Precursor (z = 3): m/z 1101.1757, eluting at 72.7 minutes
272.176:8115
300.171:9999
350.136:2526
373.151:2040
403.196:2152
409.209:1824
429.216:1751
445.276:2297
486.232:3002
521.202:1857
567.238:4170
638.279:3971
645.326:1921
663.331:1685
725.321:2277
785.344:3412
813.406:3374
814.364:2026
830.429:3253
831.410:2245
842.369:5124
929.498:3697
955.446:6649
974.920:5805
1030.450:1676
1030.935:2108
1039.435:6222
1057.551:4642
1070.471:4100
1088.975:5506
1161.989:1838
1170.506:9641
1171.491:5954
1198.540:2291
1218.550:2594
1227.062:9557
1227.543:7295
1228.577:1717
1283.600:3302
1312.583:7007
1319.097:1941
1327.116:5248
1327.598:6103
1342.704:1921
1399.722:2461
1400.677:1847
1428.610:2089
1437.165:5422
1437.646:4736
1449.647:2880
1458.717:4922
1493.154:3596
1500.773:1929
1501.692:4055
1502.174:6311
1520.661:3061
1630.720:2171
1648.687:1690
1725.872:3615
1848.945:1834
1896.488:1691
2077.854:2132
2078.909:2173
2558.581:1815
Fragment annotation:
* 567.238 = y5
* 638.279 = y6 +A
* 785.344 = y7 +F
* 842.369 = y8 +G
* 955.446 = y9 +L
* 1070.471 = y10 +D
* 1198.540 = y11 +Q
* 1312.583 = y12 +N
* 1449.647 = y13 +H
* 725.321 = y13 2+
* 1520.661 = y14 +A
* 974.920 = y18 2+
* 2077.854 = y19 +E
* 1039.435 = y19 2+
* 1088.975 = y20 2+ +V
* 1170.506 = y21 2+ +Y
* 1227.062 = y22 2+ +L
* 1283.600 = y23 2+ +L
* 1327.116 = y24 2+ +S
* 1437.165 = y26 2+ +GY
* 1501.692 = y27 2+ +E
* 300.171 = b2 +LW
* 429.216 = b3 +E
* 486.232 = b4 +G
* 1630.720 = y15-H2O
* 1030.450 = y19-H2O 2+
* 1030.935 = y19-NH3 2+
* 1161.989 = y21-NH3 2+
* 1218.550 = y22-NH3 2+
* 1493.154 = y27-NH3 2+
* 831.410 = b7-H2O
* 272.176 = a2
* 350.136 = internal-EGY
* 373.151 = internal-WEG
Proposed peptide: LWEGYSLLYVEGNEQAHNQDLGFAGSC[+45.9877]VR (prob. 0.99)
Modifications: methylthio (MMTS) blocking on C27
Taxon: Diaphorina citri

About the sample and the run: Origin (species): Diaphorina citri. Digestion enzyme: trypsin. Mass spectrometer used: Q Exactive.